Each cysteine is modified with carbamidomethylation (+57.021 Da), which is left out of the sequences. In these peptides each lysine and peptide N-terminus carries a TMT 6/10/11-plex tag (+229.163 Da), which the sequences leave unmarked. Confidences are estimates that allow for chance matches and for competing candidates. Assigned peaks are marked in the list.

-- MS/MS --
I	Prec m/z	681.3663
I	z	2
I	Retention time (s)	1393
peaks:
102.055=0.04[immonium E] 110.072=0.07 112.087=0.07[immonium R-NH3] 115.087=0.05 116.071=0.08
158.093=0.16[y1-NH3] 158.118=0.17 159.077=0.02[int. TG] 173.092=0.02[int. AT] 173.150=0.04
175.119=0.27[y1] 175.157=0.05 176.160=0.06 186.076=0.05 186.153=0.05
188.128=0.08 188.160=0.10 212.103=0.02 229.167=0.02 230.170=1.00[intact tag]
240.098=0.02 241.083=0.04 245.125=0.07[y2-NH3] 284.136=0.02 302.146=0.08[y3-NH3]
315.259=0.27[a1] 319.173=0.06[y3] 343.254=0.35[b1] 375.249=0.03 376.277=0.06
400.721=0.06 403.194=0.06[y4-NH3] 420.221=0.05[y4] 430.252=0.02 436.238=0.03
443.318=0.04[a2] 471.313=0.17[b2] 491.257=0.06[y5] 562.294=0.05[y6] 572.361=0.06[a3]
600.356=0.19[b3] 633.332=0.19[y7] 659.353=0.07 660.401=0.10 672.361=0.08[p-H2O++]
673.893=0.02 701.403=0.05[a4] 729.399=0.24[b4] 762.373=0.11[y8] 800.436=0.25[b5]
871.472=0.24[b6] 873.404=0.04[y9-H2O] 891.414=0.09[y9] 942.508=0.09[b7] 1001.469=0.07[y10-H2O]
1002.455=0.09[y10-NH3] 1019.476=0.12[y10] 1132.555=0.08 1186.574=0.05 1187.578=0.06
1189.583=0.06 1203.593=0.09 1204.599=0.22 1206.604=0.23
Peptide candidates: {"LQQ(deam)EAAATGSR": 0.99}
Modified residues: deamidation on Q3; Mass error: +2.3 ppm; Share of listed intensity explained: 70%; Precursor neutral mass: 1360.718 Da; Order not shown by the fragments: G9-S10

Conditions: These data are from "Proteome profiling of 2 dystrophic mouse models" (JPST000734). Taxon: Mus musculus. Sample details: strain: C57BL/6 background; material: tibialis anterior muscle; health: mixed: healthy and Duchenne muscular dystrophy models; time: 80 weeks of age; multiplexed genotypes: wild type, mdx, mdx52 (3 mice each); fraction: IEF fraction 48. Enzymatic digestion was performed using trypsin. Fragmentation by HCD; spectra measured on Q Exactive.